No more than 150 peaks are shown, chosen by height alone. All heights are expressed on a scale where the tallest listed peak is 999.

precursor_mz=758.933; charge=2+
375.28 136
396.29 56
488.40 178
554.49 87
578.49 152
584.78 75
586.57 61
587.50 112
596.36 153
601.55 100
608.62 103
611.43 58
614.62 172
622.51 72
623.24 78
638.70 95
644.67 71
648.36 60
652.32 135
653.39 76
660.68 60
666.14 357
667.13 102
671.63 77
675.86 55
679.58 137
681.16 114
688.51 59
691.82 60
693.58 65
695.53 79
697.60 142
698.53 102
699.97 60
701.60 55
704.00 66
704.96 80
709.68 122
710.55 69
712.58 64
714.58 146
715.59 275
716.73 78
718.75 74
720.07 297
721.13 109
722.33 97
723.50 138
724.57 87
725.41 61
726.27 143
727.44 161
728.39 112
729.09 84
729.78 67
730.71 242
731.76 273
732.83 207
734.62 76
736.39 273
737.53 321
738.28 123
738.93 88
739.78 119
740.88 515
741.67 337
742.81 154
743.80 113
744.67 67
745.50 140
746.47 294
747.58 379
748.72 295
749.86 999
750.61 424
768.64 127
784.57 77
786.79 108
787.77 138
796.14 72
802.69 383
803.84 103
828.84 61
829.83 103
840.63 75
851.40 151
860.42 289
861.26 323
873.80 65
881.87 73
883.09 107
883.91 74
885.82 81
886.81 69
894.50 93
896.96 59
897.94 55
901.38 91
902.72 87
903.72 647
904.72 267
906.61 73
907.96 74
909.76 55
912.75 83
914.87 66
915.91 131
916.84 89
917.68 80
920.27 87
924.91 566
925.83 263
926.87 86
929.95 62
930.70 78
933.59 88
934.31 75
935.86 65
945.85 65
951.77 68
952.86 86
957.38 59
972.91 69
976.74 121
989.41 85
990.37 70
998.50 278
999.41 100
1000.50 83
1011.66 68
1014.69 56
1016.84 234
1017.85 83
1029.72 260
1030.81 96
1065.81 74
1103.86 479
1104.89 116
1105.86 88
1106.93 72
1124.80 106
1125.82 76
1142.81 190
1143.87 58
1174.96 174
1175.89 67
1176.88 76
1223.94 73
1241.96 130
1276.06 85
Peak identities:
| m/z | ion |
|---|---|
| 375.28 | y3 |
| 488.40 | y4 |
| 586.57 | a7 |
| 587.50 | y5 |
| 614.62 | b7 |
| 638.70 | y12++ |
| 697.60 | b8-H2O or y6-H2O |
| 715.59 | y6 or b8 |
| 749.86 | prec-H2O++ |
| 802.69 | y7 |
| 803.84 | y7 M+1 |
| 903.72 | y8 |
| 904.72 | y8 M+1 |
| 930.70 | b10 |
| 1011.66 | b11-H2O |
| 1016.84 | y9 |
| 1017.85 | y9 M+1 |
| 1029.72 | b11 |
| 1030.81 | b11 M+1 |
| 1103.86 | y10 |
| 1104.89 | y10 M+1 |
| 1124.80 | b12-H2O |
| 1142.81 | b12 |
| 1143.87 | b12 M+1 |
| 1174.96 | y11 |
| 1175.89 | y11 M+1 |
| 1223.94 | b13-H2O |
| 1241.96 | b13 |
| 1276.06 | y12 |
Shortlist: {"AGLTASITSQVLVEK": "high"}
Backbone bonds with an ion: 10 of 14
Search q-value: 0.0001
Observed mass: 1515.851 Da

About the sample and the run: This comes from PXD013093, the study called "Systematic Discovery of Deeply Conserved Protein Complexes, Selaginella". Material from Selaginella moellendorffii was analysed. Sample details: run type: fraction series; material: green tissue; extract: native protein extract, size exclusion chromatography; fraction: SEC fraction 20. Proteins were subjected to digestion with trypsin. MS/MS acquired on Orbitrap Fusion Lumos. Fragments were measured at unit resolution, so match them within 0.5 m/z.